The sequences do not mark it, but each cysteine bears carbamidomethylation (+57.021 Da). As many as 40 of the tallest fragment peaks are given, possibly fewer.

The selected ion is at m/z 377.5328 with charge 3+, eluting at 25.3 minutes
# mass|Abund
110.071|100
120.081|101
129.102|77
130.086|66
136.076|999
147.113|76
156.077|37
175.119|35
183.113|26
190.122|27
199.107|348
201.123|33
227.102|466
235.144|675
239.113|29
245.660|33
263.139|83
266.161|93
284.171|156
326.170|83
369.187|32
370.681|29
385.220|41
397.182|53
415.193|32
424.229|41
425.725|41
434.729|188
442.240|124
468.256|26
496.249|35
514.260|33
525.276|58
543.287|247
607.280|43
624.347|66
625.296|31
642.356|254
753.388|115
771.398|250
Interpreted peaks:
- Imm-H, 110.071
- y1-H2O, 129.102
- y1-NH3, 130.086
- Imm-Y, 136.076
- y1, 147.113
- int(VT-H2O), 183.113
- int(PE-CO), 199.107
- int(VT), 201.123
- int(PE), 227.102
- a2, 235.144
- int(TH), 239.113
- b2, 263.139
- y2-H2O, 266.161
- y2, 284.171
- int(VPE), 326.170
- y3, 385.220
- int(TGTH), 397.182
- y4-H2O, 424.229
- y8-H2O++, 425.725
- y8++, 434.729
- y4, 442.240
- y5-H2O, 525.276
- y5, 543.287
- y6-H2O, 624.347
- y6, 642.356
- y7-H2O, 753.388
- y7, 771.398
Proposed peptide: YVPEVTGTHK
Conf.: 99%
Formula: C51H79N13O16
Error: -0.2 ppm
Backbone bonds with an ion: 8 of 9
Species: Homo sapiens
Stretches of unproven order: Y1-V2

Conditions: Sample species: Homo sapiens. Experimental condition: clinical group: histologically normal; time: adult; material: platelets; extract: SDS-PAGE gel protein fractionation; method: gel fractionation, LTQ Orbitrap Elite; fraction: 06. Which fragmentation method? HCD.